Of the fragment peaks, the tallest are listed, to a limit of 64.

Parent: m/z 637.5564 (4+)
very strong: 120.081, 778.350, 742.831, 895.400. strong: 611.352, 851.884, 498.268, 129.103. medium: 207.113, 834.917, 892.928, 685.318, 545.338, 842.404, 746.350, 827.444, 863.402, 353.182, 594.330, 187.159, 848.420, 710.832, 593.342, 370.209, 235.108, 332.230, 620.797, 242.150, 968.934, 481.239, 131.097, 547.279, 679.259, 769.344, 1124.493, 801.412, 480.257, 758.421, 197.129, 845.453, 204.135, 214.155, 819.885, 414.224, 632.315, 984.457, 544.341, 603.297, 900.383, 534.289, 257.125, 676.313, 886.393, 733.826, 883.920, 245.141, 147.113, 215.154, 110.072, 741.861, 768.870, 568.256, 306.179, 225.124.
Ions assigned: 147.113 [y_1], 204.135 [y_2], 332.230 [y_3], 534.289 [y_5], 547.279 [y_11++], 620.797 [y_12++], 685.318 [y_13++], 742.831 [y_14++], 778.350 [y_15++], 851.884 [y_16++], 568.256 [y_16+++], 895.400 [y_17++], 968.934 [y_18++], 242.150 [b_2], 370.209 [b_3], 498.268 [b_4], 611.352 [b_5], 758.421 [b_6], 845.453 [b_7], 129.103 [y_1-H2O], 676.313 [y_13-H2O++], 710.832 [y_14-CH4SO++], 733.826 [y_14-H2O++], 746.350 [y_15-CH4SO++], 819.885 [y_16-CH4SO++], 863.402 [y_17-CH4SO++], 886.393 [y_17-H2O++], 225.124 [b_2-NH3], 353.182 [b_3-NH3], 480.257 [b_4-H2O], 481.239 [b_4-NH3], 593.342 [b_5-H2O], 594.330 [b_5-NH3], 827.444 [b_7-H2O], 214.155 [a_2], 207.113 [int. FS-CO], 235.108 [int. FS], 257.125 [int. QQ], 120.081 [imm(F)]
Suggested sequence: QIQQLFSFADEM[Oxidation]SGSKAESDKGK (very high)
Chemical formula: C108H171N29O40S
Mass error: +0.2 ppm
Cleavages seen: 15 of 22
Order not shown by the fragments: Q1-I2, S13-E18, S19-D20

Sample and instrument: The sample under study is from Arabidopsis thaliana. Aerial tissue urea extraction, streptavidin enrichment of biotinylproteins, SDS-PAGE in-gel trypsin digestion, streptavidin enrichment of biotinylpeptides, C18 nanoLC, Orbitrap Fusion Lumos, HCD, data-dependent acquisition. Sample conditions: material: aerial parts; treatment: wind 4 m/s for 5 min; genotype: MKK1-TurboID transgenic. The peptides were measured on Orbitrap Fusion Lumos.